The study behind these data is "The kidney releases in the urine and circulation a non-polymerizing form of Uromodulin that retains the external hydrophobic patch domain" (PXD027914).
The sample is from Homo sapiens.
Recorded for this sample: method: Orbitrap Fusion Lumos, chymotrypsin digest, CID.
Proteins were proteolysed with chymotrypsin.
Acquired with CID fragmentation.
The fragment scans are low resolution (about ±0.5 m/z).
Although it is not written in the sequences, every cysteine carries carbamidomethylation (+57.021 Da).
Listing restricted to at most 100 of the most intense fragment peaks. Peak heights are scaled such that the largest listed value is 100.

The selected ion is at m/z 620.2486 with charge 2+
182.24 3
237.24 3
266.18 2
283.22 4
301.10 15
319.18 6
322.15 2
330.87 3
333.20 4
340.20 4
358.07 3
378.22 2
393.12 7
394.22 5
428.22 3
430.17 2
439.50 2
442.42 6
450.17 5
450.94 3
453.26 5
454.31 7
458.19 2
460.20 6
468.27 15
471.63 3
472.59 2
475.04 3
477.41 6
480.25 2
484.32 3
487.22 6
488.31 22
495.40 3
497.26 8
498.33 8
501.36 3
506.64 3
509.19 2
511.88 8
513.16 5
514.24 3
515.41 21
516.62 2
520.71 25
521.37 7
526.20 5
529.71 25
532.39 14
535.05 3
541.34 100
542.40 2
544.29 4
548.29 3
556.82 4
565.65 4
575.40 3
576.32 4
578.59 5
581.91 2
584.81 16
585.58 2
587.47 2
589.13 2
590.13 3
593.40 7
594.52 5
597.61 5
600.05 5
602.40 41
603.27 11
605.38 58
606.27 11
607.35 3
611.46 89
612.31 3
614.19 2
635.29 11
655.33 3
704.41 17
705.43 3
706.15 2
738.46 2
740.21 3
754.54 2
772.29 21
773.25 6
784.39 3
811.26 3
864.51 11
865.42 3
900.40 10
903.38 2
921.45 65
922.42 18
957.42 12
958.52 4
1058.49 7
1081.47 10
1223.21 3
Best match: ASCGCVHQGTY, very strong
Intensity explained: 60% | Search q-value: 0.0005 | Protein match: IgGFc-binding protein (FCGBP, Q9Y6R7) | Residues: 1187-1197 | Precursor neutral mass: 1238.483 Da | Stretches of unproven order: none
Annotation: 182.24 -> y1 | 283.22 -> y2 | 301.10 -> b3-H2O | 319.18 -> b3 | 322.15 -> y3-H2O | 340.20 -> y3 | 468.27 -> y4 | 529.71 -> b10^2+ | 532.39 -> y9-H2O^2+ | 541.34 -> y9^2+ | 584.81 -> y10^2+ | 605.38 -> y5 | 606.27 -> y5 M+1 | 611.46 -> parent-H2O^2+ | 635.29 -> b6 | 704.41 -> y6 | 705.43 -> y6 M+1 | 772.29 -> b7 | 773.25 -> b7 M+1 | 864.51 -> y7 | 865.42 -> y7 M+1 | 900.40 -> b8 | 921.45 -> y8 | 922.42 -> y8 M+1 | 957.42 -> b9 | 958.52 -> b9 M+1 | 1058.49 -> b10 | 1081.47 -> y9